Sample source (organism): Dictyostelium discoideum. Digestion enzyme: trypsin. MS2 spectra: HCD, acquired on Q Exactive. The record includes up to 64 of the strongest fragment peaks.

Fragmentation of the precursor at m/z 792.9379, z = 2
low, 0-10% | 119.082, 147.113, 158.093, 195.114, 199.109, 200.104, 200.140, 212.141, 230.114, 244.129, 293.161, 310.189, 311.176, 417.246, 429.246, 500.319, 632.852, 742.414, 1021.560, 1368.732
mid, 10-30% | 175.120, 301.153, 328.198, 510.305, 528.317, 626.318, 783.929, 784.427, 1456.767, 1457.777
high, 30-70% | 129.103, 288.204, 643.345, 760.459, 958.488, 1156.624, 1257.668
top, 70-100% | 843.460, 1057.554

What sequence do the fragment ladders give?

Taking the precursor at m/z 792.9379 with its charge of 2+, we get a neutral mass of 1583.861 Da.

Series: y; read from: C-terminus; start: water plus a proton (19.018):
y1 175.120: +156.102 = R
y2 288.204: +113.084 = L/I
y3 417.246: +129.042 = E
y5 643.345: +226.099 = maybe E + P; order not shown
y7 843.460: +200.115 = maybe L/I + S, or T + V; order not shown
y8 958.488: +115.028 = D
y9 1057.554: +99.066 = V
y10 1156.624: +99.070 = V
y11 1257.668: +101.044 = T
y13 1456.767: +199.099 = maybe A + Q; order not shown
From: last y ion; to: whole peptide (MH+); difference: 128.10 = K

b series, N-terminal residue first, counted from a proton (1.007):
b2 200.140: +199.133 = maybe A + K; order not shown
b3 328.198: +128.058 = Q
b4 429.246: +101.048 = T
b5 528.317: +99.071 = V
b7 742.414: +214.097 = maybe D + V; order not shown

b 200.140 plus y 1456.767 differs from the neutral mass plus two protons by 71.03 = A

From these steps alone: KAQTVVD{200.115}{226.099}ELR. I and L are not distinguished.

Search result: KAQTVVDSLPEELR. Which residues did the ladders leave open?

SL weighs 200.116, for the gap of 200.115.
PE weighs 226.095, for the gap of 226.099.
The whole peptide comes to 1583.852 Da, against 1583.861 measured.

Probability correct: 99%
Peak annotations: 158.093 is y1-NH3, 175.120 is y1, 200.104 is internal AQ, 200.140 is b2, 230.114 is internal QT, 288.204 is y2, 301.153 is internal AQT, 310.189 is b3-H2O, 311.176 is b3-NH3, 328.198 is b3, 417.246 is y3, 429.246 is b4, 500.319 is a5, 510.305 is b5-H2O, 528.317 is b5, 626.318 is y5-NH3, 643.345 is y5, 742.414 is b7, 783.929 is precursor-H2O²⁺, 784.427 is precursor-NH3²⁺, 843.460 is y7, 958.488 is y8, 1021.560 is b10-H2O, 1057.554 is y9, 1156.624 is y10, 1257.668 is y11, 1456.767 is y13, 1457.777 is y13+i